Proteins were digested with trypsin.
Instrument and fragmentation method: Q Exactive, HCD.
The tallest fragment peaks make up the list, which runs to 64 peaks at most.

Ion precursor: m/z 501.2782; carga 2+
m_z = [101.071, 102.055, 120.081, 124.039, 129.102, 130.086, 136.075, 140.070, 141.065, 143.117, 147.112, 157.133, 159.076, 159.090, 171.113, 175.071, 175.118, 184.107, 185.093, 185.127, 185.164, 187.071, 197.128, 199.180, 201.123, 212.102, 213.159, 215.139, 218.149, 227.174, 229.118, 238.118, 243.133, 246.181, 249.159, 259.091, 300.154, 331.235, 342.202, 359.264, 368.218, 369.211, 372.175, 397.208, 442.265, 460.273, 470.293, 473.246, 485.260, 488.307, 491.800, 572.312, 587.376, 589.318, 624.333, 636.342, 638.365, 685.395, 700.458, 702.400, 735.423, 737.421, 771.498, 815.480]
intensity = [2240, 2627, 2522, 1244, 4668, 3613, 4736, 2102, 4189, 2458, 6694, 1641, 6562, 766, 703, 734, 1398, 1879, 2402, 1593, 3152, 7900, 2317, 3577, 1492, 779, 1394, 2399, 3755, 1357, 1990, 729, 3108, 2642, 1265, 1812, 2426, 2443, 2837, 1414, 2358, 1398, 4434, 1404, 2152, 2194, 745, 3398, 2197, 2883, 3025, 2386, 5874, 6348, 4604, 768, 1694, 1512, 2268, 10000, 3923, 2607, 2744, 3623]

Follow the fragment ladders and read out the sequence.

Precursor at m/z 501.2782 and 2+, hence neutral mass 1000.542 Da.

y series, reading in from the C-terminus, initial value water plus a proton (19.018):
y1 147.112: +128.094 = K
y2 218.149: +71.037 = A
y3 331.235: +113.086 = L/I
y4 460.273: +129.038 = E
y5 589.318: +129.045 = E
y6 702.400: +113.082 = L/I
y7 815.480: +113.080 = L/I
Intact peptide (MH+) less the final y ion: 186.07 = tentatively W, or A + D, or E + G, order unknown

b ladder as read from the N-terminus, with a proton (1.007) as the base:
b 187.071: +186.064 = tentatively W, or A + D, or E + G, order unknown
b 300.154: +113.083 = L/I

Sequence with mass gaps: [gap 186.064]LLEELAK. L = Leu or Ile.

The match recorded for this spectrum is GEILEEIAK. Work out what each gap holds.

The gap of 186.064 is GE, calculated 186.064.
Total: 1000.544 Da calculated, 1000.542 Da from the precursor.

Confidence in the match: near certain
What each peak is:
ion	m/z
imm. E	102.055
y1-H2O+	129.102
y1-NH3+	130.086
y1+	147.112
a2+	159.076
b2+	187.071
y2-NH3+	201.123
y2+	218.149
b3+	300.154
y3+	331.235
int. LEE	372.175
y4-H2O+	442.265
y4+	460.273
int. EILE	485.260
y5+	589.318
y6+	702.400
y7+	815.480